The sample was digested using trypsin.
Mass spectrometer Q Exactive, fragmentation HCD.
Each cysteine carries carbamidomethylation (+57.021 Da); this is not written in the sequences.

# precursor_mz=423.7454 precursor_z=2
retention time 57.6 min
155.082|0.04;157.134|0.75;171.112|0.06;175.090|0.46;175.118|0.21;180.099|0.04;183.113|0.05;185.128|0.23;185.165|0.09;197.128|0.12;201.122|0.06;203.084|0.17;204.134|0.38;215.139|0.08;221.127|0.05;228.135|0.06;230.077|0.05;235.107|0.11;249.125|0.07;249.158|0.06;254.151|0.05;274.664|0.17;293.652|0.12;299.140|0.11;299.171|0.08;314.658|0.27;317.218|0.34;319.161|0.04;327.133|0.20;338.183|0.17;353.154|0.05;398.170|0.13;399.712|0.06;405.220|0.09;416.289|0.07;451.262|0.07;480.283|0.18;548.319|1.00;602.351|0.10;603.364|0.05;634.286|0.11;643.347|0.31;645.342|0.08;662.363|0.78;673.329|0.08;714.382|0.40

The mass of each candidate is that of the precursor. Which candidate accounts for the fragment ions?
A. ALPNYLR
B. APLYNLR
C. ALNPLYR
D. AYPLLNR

Chosen: C (ALNPLYR).

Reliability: 99%
Peak assignments:
157.134,a2
175.118,y1
185.128,b2
228.135,internal LN
274.664,y4++
299.171,b3
338.183,y2
451.262,y3
548.319,y4
645.342,y5-NH3
662.363,y5